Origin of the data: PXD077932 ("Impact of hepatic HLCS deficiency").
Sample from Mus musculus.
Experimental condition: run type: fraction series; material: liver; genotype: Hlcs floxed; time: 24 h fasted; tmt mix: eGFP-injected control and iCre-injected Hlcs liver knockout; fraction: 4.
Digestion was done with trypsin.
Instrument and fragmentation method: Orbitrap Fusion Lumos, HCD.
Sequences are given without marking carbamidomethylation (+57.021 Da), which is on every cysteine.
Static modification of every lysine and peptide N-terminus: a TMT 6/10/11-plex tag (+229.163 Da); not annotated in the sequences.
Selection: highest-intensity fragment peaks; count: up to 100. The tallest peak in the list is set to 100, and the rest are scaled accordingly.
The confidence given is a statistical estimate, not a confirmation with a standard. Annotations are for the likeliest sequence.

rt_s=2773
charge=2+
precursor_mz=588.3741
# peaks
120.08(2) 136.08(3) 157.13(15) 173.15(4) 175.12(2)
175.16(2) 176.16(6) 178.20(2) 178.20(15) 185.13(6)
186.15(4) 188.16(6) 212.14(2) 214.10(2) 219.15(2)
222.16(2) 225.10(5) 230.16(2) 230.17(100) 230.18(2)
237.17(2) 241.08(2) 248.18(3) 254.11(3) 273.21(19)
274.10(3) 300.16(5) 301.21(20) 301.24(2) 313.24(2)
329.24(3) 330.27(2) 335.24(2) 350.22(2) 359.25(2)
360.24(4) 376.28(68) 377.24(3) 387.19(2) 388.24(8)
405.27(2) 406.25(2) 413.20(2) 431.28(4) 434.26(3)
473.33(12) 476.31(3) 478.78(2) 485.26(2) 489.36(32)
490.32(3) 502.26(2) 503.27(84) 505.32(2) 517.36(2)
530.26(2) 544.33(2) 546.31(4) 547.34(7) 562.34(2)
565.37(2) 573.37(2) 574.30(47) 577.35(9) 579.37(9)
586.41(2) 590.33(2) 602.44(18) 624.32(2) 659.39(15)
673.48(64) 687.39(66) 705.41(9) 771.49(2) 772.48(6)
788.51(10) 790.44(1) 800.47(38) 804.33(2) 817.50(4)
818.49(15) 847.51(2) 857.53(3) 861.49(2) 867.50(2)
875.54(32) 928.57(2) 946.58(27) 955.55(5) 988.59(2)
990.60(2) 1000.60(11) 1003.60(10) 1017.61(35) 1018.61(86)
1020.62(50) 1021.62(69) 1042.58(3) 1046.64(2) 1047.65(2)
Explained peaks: 376.28 (y1); 489.36 (y2); 602.44 (y3); 673.48 (y4); 788.51 (y5); 875.54 (y6); 301.21 (b1); 388.24 (b2); 503.27 (b3); 574.30 (b4); 687.39 (b5); 800.47 (b6); 359.25 (y1-NH3); 771.49 (y5-NH3); 857.53 (y6-H2O); 485.26 (b3-H2O); 273.21 (a1); 360.24 (a2); 546.31 (a4); 659.39 (a5); 772.48 (a6); 579.37 (p-H2O++); 157.13 (internal AL-CO); 185.13 (internal AL); 274.10 (internal SDA); 300.16 (internal DAL); 387.19 (internal SDAL); 230.17 (cleaved tag)
Proposed peptide: ASDALLK, 99%
PTMs: only the fixed ones; Theoretical neutral mass: 1174.7327 Da; Error: +0.8 ppm; Matched intensity: 58%; Bond coverage: 6 of 6; From protein: B-cell receptor-associated protein 29 (Bcap29, Q61334); Protein positions: 193-199